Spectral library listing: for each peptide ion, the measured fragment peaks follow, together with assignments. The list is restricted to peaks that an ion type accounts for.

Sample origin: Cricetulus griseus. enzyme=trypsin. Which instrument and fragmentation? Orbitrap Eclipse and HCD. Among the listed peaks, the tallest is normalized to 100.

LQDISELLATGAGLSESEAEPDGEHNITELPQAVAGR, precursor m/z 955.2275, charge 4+
```
> 175.1187  10 y1
> 200.1391  17 int(NI-CO)
> 217.0816  11 int(SE)
> 228.1340  19 int(NI)
> 230.1133  10 int(ATG)
> 242.1497  24 b2
> 270.1081  11 int(PDG)
> 287.1349  16 int(TGAG)
> 303.1773  13 y3
> 349.7008  11 y7++
> 357.1769  29 b3
> 470.2605  14 b4
> 668.3248  8 b6-H2O
> 686.3354  16 b6
> 698.3945  78 y7
> 781.4096  11 b7-H2O
> 796.4137  13 y15++
> 799.4200  35 b7
> 811.4783  17 y8
> 893.9473  8 y17-NH3++
> 902.4536  100 y17++
> 912.5055  25 b8
> 940.5201  12 y9
> 957.9692  20 y18-H2O++
> 966.9738  25 y18++
> 983.5405  17 b9
> 1002.4932  53 y19++
> 1041.5686  32 y10
> 1067.0142  26 y20++
> 1110.5297  66 y21++
> 1154.6521  9 y11
> 1166.0468  10 y22-H2O++
> 1175.0514  31 y22++
> 1209.5625  9 y23-H2O++
> 1218.5675  82 y23++
> 1251.6573  8 b13-H2O
> 1268.6968  11 y12
> 1269.6780  24 b13
> 1275.1085  10 y24++
> 1303.6210  27 y25++
> 1367.6490  10 y27++
> 1405.7559  8 y13
> 1803.8998  10 y17
```
ID confidence: very high, 99%

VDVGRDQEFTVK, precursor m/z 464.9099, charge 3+
```
> 129.1026  11 y1-H2O
> 130.0866  10 y1-NH3
> 147.1132  19 y1
> 187.1083  21 a2
> 215.1034  18 b2
> 246.1821  11 y2
> 347.2302  6 y3
> 494.2992  6 y4
> 540.2800  26 y9++
> 580.8094  5 y10-H2O++
> 589.8141  77 y10++
> 638.3223  10 y11-H2O++
> 647.3276  100 y11++
> 1119.5465  5 a10
> 1147.5410  8 b10
```
ID confidence: very high, 99%